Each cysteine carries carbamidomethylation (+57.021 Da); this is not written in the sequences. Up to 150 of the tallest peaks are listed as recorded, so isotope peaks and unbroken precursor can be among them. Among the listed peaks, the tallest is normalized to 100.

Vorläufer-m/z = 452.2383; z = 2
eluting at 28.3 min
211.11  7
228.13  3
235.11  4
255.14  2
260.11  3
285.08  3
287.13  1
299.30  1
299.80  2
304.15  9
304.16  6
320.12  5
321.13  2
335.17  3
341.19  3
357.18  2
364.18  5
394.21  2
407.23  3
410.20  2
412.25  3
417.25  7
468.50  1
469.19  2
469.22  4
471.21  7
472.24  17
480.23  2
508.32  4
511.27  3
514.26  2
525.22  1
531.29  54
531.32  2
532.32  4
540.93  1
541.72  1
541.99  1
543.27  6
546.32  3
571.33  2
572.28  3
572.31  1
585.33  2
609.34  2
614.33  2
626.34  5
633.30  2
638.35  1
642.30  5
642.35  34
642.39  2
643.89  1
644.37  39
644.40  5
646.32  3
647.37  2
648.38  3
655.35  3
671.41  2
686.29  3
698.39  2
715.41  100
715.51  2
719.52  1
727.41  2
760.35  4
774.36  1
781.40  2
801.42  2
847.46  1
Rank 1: GMALNLER
Assignment confidence: very high, 99%
Other contenders: none close
Modified residues: none | Error: -2.6 ppm | Bond coverage: 5 of 7 | Precursor neutral mass: 902.462 Da
Ion assignments: 260.11 (b3) | 287.13 (y2-NH3) | 304.16 (y2) | 357.18 (int(NLE)) | 412.25 (int(ALNL)) | 417.25 (y3) | 469.22 (b5-H2O) | 514.26 (y4-NH3) | 531.29 (y4) | 644.37 (y5) | 698.39 (y6-NH3) | 715.41 (y6)

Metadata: The sample was taken from Caulobacter vibrioides NA1000. Sample details: strain: NA1000; medium: PYE. Enzyme: trypsin. The instrument was timsTOF Pro.